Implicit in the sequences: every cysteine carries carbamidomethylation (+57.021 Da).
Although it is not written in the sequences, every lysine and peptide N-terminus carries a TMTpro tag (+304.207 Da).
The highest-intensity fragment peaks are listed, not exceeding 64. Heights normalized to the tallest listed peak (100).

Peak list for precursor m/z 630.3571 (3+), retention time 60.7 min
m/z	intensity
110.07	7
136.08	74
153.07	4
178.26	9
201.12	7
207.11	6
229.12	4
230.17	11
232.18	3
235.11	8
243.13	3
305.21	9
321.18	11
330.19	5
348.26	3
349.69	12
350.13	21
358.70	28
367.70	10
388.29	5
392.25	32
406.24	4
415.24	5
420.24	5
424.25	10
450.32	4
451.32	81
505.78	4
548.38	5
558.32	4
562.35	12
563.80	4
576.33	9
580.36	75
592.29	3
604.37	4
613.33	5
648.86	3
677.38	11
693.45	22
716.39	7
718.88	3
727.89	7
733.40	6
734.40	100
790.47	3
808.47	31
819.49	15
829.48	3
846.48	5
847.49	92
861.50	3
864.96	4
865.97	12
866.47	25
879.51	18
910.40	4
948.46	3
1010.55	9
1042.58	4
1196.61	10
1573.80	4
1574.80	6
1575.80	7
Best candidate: SPSTGLYANLEK selected as M+1
Conf.: 0.90
Other candidates: TVNLDPHDLEK, 0.05
Another sequence also explains some of the peaks.
PTMs: only the fixed ones; Monoisotopic mass: 1887.0599 Da; Intensity explained: 63%; Cleavages seen: 9 of 11; Precursor neutral mass: 1888.049 Da (M+1 peak); Residues the ladder does not order: P2-S3, A8-N9
Interpreted peaks (top candidate):
136.08 → Y immonium
207.11 → YA-CO internal
235.11 → YA internal
243.13 → LE internal
305.21 → cleaved tag
392.25 → b1
451.32 → y1
558.32 → b3-H2O
562.35 → y2-H2O
576.33 → b3
580.36 → y2
677.38 → b4
693.45 → y3
716.39 → b5-H2O
734.40 → b5
790.47 → y4-NH3
819.49 → a6
829.48 → b6-H2O
847.49 → b6
861.50 → y5-NH3
1010.55 → b7

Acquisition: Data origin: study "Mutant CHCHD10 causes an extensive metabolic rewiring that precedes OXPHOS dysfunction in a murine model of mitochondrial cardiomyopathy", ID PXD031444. Species sampled: Mus musculus. Conditions of this sample: material: heart. Digestion of the proteins employed trypsin. The mass spectrometer used was Orbitrap Fusion Lumos, with HCD as the fragmentation method.